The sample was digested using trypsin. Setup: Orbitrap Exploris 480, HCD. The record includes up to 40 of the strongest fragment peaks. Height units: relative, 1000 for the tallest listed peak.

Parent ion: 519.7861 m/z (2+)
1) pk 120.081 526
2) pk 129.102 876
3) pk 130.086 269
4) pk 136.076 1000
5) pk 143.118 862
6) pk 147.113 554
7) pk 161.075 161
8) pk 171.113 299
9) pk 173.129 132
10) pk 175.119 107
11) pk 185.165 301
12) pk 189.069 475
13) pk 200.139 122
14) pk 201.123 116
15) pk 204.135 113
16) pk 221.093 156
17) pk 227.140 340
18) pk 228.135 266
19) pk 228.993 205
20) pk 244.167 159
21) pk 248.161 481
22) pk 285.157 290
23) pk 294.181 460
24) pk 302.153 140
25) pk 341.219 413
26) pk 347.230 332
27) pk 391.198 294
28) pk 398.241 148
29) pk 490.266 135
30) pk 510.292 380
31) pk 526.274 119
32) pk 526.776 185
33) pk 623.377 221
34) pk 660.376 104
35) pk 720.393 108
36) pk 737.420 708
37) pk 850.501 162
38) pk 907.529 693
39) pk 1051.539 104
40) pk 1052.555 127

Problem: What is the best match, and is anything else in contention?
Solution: MGINLYVTK
Certainty: almost certain

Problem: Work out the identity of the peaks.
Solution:
mz,ion
147.113,y(1)
248.161,y(2)
347.230,y(3)
510.292,y(4)
623.377,y(5)
737.420,y(6)
850.501,y(7)
907.529,y(8)
189.069,b(2)
302.153,b(3)
129.102,y(1)-H2O
130.086,y(1)-NH3
720.393,y(6)-NH3
161.075,a(2)
143.118,int(GI-CO)
171.113,int(GI)
173.129,int(VT-CO)
200.139,int(IN-CO)
201.123,int(VT)
228.135,int(IN)
285.157,int(GIN)
341.219,int(INL)
391.198,int(NLY)
398.241,int(GINL)
490.266,int(NLYV)
136.076,immonium Y

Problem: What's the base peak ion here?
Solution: m/z 136.076 represents immonium Y, namely the immonium ion of tyrosine.